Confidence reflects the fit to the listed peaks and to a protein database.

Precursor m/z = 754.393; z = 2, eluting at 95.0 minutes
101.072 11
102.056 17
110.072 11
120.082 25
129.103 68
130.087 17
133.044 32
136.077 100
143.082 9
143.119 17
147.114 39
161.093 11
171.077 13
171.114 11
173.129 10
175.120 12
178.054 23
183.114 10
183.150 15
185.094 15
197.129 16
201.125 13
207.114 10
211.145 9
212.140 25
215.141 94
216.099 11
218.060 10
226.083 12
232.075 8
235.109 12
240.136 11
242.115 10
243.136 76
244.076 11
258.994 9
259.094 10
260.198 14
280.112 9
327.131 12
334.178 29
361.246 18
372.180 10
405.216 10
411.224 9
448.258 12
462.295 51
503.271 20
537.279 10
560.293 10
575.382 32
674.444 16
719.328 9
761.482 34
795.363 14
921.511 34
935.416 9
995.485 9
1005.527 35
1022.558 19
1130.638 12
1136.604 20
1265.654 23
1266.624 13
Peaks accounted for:
mz,ion
147.114,y1
260.198,y2
361.246,y3
462.295,y4
575.382,y5
674.444,y6
761.482,y7
921.511,y8
1022.558,y9
1136.604,y10
1265.654,y11
243.136,b2
372.180,b3
129.103,y1-H2O
130.087,y1-NH3
1005.527,y9-NH3
503.271,y9-NH3^2
560.293,y10-NH3^2
215.141,a2
216.099,internal NT
259.094,internal EQ[+0.9840]
102.056,immonium E
133.044,immonium C(cam)
Suggested sequence: LEQ[+0.9840]NTC[+57.0215]SVITTLK (0.99)
Modifications: deamidation on Q3 and carbamidomethylation on C6 | Elemental formula: C63H110N16O24S | Intensity explained: 53% | Bond coverage: 11 of 12 | Observed mass: 1506.771 Da

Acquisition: The biological material was derived from Homo sapiens. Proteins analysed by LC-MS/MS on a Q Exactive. Experimental condition: method: Q Exactive, LC-MS/MS. enzyme=trypsin. The technique used to fragment the peptides was HCD.